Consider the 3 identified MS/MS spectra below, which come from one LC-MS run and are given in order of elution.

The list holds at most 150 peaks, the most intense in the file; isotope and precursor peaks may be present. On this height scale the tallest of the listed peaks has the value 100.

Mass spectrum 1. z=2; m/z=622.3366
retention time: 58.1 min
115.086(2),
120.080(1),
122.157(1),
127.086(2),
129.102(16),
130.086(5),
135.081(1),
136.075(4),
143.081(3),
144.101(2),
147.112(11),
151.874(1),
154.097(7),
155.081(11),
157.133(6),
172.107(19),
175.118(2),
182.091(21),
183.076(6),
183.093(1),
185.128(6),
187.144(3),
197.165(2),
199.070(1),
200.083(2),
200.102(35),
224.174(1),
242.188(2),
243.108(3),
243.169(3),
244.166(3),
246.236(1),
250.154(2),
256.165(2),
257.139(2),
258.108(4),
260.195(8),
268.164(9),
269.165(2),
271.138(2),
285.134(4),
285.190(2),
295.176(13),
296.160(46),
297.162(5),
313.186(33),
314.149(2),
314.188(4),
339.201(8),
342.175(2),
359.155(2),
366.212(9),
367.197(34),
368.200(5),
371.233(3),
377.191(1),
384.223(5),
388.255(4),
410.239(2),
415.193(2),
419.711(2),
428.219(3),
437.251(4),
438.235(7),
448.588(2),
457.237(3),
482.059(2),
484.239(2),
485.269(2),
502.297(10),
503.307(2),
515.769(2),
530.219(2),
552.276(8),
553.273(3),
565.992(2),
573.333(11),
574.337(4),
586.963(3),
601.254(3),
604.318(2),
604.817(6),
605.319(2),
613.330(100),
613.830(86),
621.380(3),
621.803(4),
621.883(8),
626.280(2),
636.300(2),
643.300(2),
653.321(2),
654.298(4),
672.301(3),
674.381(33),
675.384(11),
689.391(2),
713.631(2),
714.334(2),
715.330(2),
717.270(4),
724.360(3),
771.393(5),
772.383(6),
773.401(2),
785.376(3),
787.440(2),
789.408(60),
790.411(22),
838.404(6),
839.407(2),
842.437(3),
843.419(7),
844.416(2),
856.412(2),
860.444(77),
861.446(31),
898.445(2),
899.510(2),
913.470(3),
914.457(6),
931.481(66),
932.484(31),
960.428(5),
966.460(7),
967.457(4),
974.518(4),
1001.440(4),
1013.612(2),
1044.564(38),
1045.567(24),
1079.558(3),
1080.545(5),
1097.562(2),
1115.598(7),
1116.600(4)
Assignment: QALAADTANQLK
Probability: 0.99
Could also be: -
Precursor mass error: +1.5 ppm
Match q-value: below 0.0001
Neutral mass: 1242.659 Da
Explained peaks: 115.086 int(AA-CO), 129.102 y1-H2O, 130.086 y1-NH3, 143.081 int(AA), 147.112 y1, 157.133 int(AL-CO), 172.107 a2, 182.091 b2-H2O, 183.076 b2-NH3, 183.093 b2-H2O M+1, 185.128 int(AL), 200.102 b2, 243.108 int(NQ), 243.169 y2-NH3, 256.165 int(ALA), 258.108 int(AAD), 260.195 y2, 285.190 a3, 295.176 b3-H2O, 296.160 b3-NH3, 297.162 b3-NH3 M+1, 313.186 b3, 314.188 b3 M+1, 359.155 int(AADT), 366.212 b4-H2O, 367.197 b4-NH3, 368.200 b4-NH3 M+1, 384.223 b4, 388.255 y3, 415.193 int(TANQ), 437.251 b5-H2O, 438.235 b5-NH3, 457.237 y9-H2O++, 485.269 y4-NH3, 502.297 y4, 552.276 b6-H2O, 573.333 y5, 574.337 y5 M+1, 613.330 precursor-H2O++, 613.830 precursor-H2O++ M+1, 653.321 b7-H2O, 674.381 y6, 675.384 y6 M+1, 724.360 b8-H2O, 771.393 y7-H2O, 772.383 y7-NH3, 789.408 y7, 790.411 y7 M+1, 838.404 b9-H2O, 839.407 b9-H2O M+1, 842.437 y8-H2O, 843.419 y8-NH3, 844.416 y8-NH3 M+1, 856.412 b9, 860.444 y8, 861.446 y8 M+1, 913.470 y9-H2O, 914.457 y9-NH3, 931.481 y9, 932.484 y9 M+1, 966.460 b10-H2O, 967.457 b10-H2O M+1, 1044.564 y10, 1045.567 y10 M+1, 1097.562 b11, 1115.598 y11, 1116.600 y11 M+1

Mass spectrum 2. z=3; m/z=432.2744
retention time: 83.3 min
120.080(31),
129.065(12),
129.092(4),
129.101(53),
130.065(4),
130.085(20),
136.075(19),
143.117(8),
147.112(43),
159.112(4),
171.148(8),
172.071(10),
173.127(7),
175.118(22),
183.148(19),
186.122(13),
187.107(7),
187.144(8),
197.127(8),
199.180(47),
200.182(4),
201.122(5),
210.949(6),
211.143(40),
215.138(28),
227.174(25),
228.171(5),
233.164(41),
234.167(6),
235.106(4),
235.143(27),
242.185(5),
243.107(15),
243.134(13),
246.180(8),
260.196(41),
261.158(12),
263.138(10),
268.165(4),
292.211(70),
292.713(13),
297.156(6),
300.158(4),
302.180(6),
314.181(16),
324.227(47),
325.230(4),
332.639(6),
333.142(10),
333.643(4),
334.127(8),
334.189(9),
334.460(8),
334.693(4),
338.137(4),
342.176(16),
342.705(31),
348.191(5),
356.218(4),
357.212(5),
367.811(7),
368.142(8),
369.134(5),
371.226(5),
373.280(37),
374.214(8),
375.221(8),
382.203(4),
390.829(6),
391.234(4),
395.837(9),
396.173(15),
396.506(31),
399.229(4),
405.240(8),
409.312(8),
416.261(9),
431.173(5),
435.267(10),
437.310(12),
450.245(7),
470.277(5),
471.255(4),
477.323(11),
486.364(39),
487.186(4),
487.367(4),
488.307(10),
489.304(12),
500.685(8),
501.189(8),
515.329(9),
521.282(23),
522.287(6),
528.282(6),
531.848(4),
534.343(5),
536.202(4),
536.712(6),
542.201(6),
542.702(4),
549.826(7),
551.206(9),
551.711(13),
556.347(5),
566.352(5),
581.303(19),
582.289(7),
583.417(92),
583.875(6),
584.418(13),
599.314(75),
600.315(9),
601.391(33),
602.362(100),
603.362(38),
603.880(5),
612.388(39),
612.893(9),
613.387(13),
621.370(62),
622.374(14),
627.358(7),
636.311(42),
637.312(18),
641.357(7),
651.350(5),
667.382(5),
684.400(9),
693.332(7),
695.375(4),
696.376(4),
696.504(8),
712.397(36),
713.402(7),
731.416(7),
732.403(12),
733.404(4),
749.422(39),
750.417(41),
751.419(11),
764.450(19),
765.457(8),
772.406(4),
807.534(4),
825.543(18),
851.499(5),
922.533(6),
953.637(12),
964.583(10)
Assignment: AGNVKELPLIIK
Probability: 0.99
Could also be: -
Precursor mass error: -0.5 ppm
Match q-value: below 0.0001
Neutral mass: 1293.801 Da
Explained peaks: 129.065 b2, 129.101 y1-H2O, 130.085 y1-NH3, 147.112 y1, 187.144 y3++, 242.185 y2-H2O, 243.107 b3, 260.196 y2, 292.211 y5++, 292.713 y5++ M+1, 300.158 b6++, 314.181 a4, 324.227 int(LPL), 325.230 int(LPL) M+1, 342.176 b4, 348.191 b7-NH3++, 357.212 int(VKE), 371.226 int(KEL), 373.280 y3, 437.310 int(LPLI), 471.255 int(NVKE), 477.323 y8++, 486.364 y4, 487.367 y4 M+1, 581.303 b6-H2O, 582.289 b6-NH3, 583.417 y5, 583.875 y10++, 584.418 y5 M+1, 599.314 b6, 600.315 b6 M+1, 603.880 y11-NH3++, 612.388 y11++, 612.893 y11++ M+1, 684.400 a7, 695.375 b7-NH3, 696.504 y6, 712.397 b7, 713.402 b7 M+1, 807.534 y7-H2O, 825.543 y7, 922.533 b9, 953.637 y8

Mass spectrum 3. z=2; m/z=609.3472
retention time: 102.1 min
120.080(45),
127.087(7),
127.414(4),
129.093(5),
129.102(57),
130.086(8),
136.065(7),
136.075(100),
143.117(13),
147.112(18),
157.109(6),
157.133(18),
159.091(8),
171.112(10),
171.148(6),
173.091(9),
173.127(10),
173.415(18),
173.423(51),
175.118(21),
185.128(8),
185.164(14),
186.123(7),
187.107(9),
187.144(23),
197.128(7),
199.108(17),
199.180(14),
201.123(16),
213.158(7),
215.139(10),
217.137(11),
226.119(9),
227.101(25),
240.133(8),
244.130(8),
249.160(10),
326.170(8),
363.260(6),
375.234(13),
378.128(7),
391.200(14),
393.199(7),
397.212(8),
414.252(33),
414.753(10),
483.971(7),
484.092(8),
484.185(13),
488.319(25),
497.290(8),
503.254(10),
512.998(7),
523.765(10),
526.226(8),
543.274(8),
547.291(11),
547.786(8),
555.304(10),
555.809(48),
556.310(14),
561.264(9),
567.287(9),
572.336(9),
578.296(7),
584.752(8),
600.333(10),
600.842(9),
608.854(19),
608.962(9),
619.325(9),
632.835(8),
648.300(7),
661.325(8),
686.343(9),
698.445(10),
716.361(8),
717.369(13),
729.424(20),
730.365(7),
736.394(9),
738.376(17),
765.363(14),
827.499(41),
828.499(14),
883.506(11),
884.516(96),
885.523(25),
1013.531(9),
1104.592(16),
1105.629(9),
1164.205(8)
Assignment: LGYGPEILTVR
Probability: 0.99
Could also be: -
Precursor mass error: -1.4 ppm
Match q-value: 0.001
Neutral mass: 1216.680 Da
Explained peaks: 136.075 imm(Y), 143.117 a2, 157.109 y1-H2O, 171.112 b2, 175.118 y1, 375.234 y3, 391.200 b4, 414.252 y7++, 414.753 y7++ M+1, 488.319 y4, 600.333 precursor-H2O++, 600.842 precursor-NH3++, 730.365 b7, 827.499 y7, 828.499 y7 M+1, 884.516 y8, 885.523 y8 M+1, 1104.592 y10

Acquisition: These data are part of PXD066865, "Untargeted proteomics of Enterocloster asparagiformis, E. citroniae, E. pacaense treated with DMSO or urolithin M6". Study of urolithin metabolism by gut Enterocloster species. Cultures of E. asparagiformis, E. citroniae and E. pacaense were treated with urolithin M6 or DMSO vehicle, and untargeted proteomics was used to find proteins induced by the urolithin, leading to a 10-hydroxy urolithin dehydroxylase operon (uxd). Digestion: trypsin. MS used: Orbitrap Fusion.